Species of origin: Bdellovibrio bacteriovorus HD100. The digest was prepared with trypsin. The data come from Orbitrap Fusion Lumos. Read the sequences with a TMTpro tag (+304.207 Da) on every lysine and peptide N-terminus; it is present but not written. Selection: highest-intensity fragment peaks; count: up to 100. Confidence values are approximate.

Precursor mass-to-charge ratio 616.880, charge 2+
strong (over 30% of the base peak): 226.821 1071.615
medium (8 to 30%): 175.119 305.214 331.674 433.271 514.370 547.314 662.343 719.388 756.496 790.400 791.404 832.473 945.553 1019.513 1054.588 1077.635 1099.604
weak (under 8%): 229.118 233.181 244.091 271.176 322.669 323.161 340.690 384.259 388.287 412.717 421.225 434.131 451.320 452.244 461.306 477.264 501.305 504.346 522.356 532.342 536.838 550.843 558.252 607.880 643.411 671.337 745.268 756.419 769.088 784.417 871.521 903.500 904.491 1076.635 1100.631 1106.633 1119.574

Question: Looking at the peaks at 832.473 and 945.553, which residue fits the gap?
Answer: Peak-to-peak difference 113.080; matches leucine or isoleucine (L/I), residue mass 113.084.

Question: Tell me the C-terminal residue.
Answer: Arginine, written R.

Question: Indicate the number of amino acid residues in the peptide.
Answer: Its length is 8 residues.

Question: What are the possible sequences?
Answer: GDLEIILR [very strong, 99%]

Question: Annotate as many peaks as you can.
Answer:
- 175.12: y1
- 271.18: y2-NH3
- 305.21: intact tag
- 384.26: y3-NH3
- 477.26: b2
- 514.37: y4
- 607.88: prec-H2O++
- 643.41: y5
- 719.39: b4
- 756.50: y6
- 832.47: b5
- 871.52: y7
- 945.55: b6

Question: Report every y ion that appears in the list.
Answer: y1, y4, y5, y6 and y7.